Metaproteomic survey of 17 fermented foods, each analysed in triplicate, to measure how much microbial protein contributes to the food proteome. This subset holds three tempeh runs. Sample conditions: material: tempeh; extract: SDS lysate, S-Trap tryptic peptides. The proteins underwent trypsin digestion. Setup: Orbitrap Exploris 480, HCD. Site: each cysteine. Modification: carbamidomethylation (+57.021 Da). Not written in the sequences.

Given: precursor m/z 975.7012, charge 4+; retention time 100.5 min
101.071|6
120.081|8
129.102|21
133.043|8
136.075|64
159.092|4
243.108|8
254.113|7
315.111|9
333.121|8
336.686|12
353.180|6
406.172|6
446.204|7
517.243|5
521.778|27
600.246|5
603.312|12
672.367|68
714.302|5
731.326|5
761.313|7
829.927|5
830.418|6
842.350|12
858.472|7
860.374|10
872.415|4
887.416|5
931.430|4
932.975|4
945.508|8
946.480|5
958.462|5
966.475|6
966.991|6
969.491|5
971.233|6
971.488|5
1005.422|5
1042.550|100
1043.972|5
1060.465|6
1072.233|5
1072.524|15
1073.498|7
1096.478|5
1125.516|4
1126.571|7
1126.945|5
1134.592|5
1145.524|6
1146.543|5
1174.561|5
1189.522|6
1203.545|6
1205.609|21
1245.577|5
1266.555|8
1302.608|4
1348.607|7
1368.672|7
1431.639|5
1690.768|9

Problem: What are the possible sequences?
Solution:
1. ATCLADEVAEEIEKMPCENVNQYYPSSVPGSGNLK [almost certain, 99%]

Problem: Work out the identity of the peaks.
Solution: 672.37 y7; 336.69 y7²⁺; 858.47 y9; 945.51 y10; 1042.55 y11; 521.78 y11²⁺; 1205.61 y12; 603.31 y12²⁺; 1368.67 y13; 333.12 b3; 446.20 b4; 517.24 b5; 761.31 b7; 860.37 b8; 931.43 b9; 1060.47 b10; 1189.52 b11; 1302.61 b12; 1431.64 b13; 1690.77 b15; 1145.52 b20²⁺; 1266.56 b22²⁺; 129.10 y1-H2O; 315.11 b3-H2O; 243.11 internal NQ; 406.17 internal NQY; 600.25 internal PCENV; 101.07 immonium Q; 133.04 immonium C(cam); 136.08 immonium Y